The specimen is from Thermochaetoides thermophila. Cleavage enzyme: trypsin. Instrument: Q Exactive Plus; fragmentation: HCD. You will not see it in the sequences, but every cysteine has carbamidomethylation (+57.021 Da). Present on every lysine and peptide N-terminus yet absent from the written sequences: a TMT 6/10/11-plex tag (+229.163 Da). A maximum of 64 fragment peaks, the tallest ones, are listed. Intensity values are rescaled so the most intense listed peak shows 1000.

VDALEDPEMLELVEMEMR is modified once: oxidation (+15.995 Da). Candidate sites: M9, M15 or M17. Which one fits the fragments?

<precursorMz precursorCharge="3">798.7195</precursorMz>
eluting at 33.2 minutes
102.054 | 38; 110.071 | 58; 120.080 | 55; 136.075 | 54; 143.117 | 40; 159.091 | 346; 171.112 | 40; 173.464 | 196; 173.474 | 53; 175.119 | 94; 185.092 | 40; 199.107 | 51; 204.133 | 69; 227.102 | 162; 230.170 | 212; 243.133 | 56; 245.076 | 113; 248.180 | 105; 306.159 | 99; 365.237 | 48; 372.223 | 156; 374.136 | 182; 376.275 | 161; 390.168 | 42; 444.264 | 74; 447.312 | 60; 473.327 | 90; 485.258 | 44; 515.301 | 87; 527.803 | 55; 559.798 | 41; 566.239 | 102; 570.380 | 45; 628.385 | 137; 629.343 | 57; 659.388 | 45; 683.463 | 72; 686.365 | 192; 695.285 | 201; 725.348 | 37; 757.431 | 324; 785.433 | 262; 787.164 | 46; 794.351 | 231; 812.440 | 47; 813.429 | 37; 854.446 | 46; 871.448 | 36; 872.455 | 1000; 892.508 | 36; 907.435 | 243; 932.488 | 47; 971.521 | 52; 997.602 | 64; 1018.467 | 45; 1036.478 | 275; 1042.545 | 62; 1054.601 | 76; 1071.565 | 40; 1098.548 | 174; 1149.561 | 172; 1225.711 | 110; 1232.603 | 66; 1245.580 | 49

The modification is placed on M9, which gives VDALEDPEM(+15.99)LELVEMEMR. Putting the modification on M9 matches y6 at 794.351, y7 at 907.435 and y8 at 1036.478; putting it on M15 does not. On the basis of y6 at 794.351, y7 at 907.435 and y8 at 1036.478, the site that fits is M9, not M17.

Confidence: 99%
Fragment matches:
immonium E 102.054
y1 175.119
internal-PE-28 199.107
internal-PE 227.102
tag ion 230.170
internal-LE 243.133
internal-ED 245.076
y2 306.159
internal-PEM(+15.99) 374.136
internal-EM(+15.99)L 390.168
b2 444.264
b3 515.301
y4 566.239
b4 628.385
y5 695.285
b5 757.431
y6 794.351
b6-18 854.446
b6 872.455
y7 907.435
y8-18 1018.467
y8 1036.478
b8 1098.548
y9 1149.561
y10-64 1232.603
b9 1245.580